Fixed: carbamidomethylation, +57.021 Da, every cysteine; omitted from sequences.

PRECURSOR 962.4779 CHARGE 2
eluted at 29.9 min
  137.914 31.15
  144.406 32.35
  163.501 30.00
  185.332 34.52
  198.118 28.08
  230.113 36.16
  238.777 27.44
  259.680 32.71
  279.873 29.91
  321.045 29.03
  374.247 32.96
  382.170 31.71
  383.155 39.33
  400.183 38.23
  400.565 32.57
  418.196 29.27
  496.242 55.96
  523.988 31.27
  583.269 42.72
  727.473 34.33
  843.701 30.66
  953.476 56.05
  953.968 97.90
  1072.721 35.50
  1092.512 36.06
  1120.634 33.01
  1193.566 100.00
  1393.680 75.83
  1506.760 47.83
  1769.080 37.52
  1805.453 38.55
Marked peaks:
1092.512: y(9)+
1193.566: y(10)+ +T
1393.680: y(12)+ +SL
1506.760: y(13)+ +L
230.113: b(2)+ +QT
418.196: b(4)+ +ST
400.183: b(4)-H2O+
953.476: precursor-H2O++
953.968: precursor-NH3++
ID: QTSTLSLTEENTETNKK
Confidence in the match: very likely
Lower-ranked matches: none
PTMs: none | Chemical formula: C78H134N22O34 | Calculated monoisotopic mass: 1922.9433 Da | Error: -1.1 ppm | Matched intensity: 41% | Bonds covered: 5 of 16 | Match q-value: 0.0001 | Source protein: Starch-binding domain-containing protein 1 (stbd1, A0A671W389) | Observed mass: 1922.941 Da

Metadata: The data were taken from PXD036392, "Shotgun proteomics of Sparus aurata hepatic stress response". Sample organism: Sparus aurata. The sample: material: liver; trial: overcrowding; time: 54 days. The peptides result from digestion with trypsin. The spectra were recorded on Q Exactive.